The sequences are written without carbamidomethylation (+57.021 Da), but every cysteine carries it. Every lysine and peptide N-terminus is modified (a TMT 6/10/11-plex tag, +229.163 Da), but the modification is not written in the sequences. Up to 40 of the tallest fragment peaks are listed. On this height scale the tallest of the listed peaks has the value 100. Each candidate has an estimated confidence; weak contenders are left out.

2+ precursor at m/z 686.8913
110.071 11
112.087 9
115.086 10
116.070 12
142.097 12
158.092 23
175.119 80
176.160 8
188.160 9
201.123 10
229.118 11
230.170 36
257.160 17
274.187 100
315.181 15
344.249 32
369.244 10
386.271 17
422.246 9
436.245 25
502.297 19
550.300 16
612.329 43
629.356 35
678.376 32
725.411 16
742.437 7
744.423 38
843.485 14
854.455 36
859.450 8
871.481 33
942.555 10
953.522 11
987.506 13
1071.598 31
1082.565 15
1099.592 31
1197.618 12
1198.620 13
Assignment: RQDLEVEVR
Match confidence: secure, 99%
Mods: only the fixed ones
Molecular formula: C55[13C]4H102N17[15N]O19
Theoretical neutral mass: 1371.7673 Da
Explained intensity: 82%
Bond coverage: 7 of 8
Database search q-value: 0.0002
Protein: Extended synaptotagmin-2 (ESYT2, A0FGR8)
Residues: 597-605
Observed mass: 1371.768 Da
Annotated peaks: y1 +R (175.119) | y2 +V (274.187) | y4 +VE (502.297) | y6 +LE (744.423) | y7 +D (859.450) | y8 +Q (987.506) | b1 +R (386.271) | b3 +QD (629.356) | b4 +L (742.437) | b5 +E (871.481) | b5++ (436.245) | b7 +VE (1099.592) | b7++ (550.300) | y1-NH3 (158.092) | y2-NH3 (257.160) | b3-NH3 (612.329) | b4-NH3 (725.411) | b5-NH3 (854.455) | b6-NH3 (953.522) | b7-NH3 (1082.565) | a5 (843.485) | a7 (1071.598) | precursor-NH3++ (678.376) | internal DL-CO (201.123) | internal DL (229.118) | imm. R-NH3 (112.087) | tag ion (230.170)

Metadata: Sample source (organism): Homo sapiens. The sample was digested using trypsin. Data acquired on Q Exactive.